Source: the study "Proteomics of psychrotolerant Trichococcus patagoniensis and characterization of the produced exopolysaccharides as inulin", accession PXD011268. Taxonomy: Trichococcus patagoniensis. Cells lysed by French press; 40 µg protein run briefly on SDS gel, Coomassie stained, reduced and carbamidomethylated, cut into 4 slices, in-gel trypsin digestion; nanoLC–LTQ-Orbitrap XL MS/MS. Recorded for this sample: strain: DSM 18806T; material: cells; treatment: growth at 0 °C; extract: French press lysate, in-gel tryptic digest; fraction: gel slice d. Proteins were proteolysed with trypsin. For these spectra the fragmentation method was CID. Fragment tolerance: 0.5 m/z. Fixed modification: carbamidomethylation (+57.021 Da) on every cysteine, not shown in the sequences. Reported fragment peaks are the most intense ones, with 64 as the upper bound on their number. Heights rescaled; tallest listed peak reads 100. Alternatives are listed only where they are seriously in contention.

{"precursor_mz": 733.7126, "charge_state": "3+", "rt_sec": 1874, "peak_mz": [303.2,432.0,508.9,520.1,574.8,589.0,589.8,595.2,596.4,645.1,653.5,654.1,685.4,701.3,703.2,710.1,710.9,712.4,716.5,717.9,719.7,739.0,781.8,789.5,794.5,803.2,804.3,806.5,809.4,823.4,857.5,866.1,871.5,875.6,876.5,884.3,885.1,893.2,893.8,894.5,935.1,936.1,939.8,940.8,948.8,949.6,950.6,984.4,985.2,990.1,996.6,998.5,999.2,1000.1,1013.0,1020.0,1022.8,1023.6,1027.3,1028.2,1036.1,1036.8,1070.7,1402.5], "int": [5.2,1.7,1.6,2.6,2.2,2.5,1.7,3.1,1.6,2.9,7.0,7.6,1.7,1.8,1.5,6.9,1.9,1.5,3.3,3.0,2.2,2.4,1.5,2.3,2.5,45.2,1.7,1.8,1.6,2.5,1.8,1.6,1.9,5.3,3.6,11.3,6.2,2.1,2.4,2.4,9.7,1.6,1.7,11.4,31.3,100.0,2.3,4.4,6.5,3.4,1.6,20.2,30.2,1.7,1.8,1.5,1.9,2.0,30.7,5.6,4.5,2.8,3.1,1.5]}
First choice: RFIREFNNVELGEYEVGK
Estimated probability: 90%
Modifications: none; Molecular formula: C99H151N27O30; Monoisotopic mass: 2198.1120 Da; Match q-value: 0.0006; Residues the ladder does not order: R1-E10, G12-E13
Identified fragments:
ion	m/z
y3	303.2
b10²⁺	653.5
b11²⁺	710.1
b13²⁺	803.2
b14-H2O²⁺	875.6
b14²⁺	884.3
y8	894.5
b15-NH3²⁺	940.8
y16²⁺ or b15²⁺	948.8
b16²⁺	998.5
b17²⁺	1027.3